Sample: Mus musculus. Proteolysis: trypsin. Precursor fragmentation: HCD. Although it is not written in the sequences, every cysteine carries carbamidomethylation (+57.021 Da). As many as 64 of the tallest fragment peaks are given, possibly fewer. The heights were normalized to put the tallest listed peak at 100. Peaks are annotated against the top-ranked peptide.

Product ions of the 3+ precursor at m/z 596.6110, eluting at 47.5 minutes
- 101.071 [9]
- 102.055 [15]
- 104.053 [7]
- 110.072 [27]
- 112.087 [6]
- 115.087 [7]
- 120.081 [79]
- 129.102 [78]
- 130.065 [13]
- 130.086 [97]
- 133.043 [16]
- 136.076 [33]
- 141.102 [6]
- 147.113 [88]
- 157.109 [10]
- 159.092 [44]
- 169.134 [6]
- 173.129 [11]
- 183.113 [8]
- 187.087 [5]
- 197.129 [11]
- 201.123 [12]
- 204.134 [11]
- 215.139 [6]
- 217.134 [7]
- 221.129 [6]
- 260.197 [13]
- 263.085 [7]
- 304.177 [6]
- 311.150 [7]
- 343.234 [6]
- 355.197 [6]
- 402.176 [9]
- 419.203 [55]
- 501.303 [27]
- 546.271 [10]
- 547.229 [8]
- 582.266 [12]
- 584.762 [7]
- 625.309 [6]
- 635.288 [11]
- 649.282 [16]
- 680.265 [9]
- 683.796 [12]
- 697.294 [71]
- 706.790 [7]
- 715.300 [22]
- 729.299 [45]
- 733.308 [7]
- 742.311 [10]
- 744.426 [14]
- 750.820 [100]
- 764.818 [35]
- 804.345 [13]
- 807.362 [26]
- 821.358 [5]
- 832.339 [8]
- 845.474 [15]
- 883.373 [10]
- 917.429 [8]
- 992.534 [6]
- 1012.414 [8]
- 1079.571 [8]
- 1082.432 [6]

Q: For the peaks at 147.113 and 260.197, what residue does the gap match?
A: The match is leucine or isoleucine (L/I): gap 113.084, residue mass 113.084.

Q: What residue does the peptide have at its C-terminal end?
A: Lysine, written K.

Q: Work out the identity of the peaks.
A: 147.113 [y1]; 260.197 [y2]; 546.271 [y8 2+]; 304.177 [b2]; 419.203 [b3]; 582.266 [b4]; 697.294 [b5]; 883.373 [b6]; 1012.414 [b7]; 584.762 [b8 2+]; 649.282 [b9 2+]; 729.299 [b10 2+]; 764.818 [b11 2+]; 821.358 [b12 2+]; 129.102 [y1-H2O]; 130.086 [y1-NH3]; 807.362 [y12-H2O 2+]; 402.176 [b3-NH3]; 680.265 [b5-NH3]; 102.055 [imm. E]; 112.087 [imm. R-NH3]; 120.081 [imm. F]; 133.043 [imm. C(cam)]; 136.076 [imm. Y]; 159.092 [imm. W]

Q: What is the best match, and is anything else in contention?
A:
- RFDYDWERECAIK (confident)
Likely co-fragmented peptide: ISFTGSVPTGVK (2+, m/z 596.83): 201.123 [b2]; 501.303 [y5]; 744.426 [y8]; 845.474 [y9]; 992.534 [y10]; 1079.571 [y11]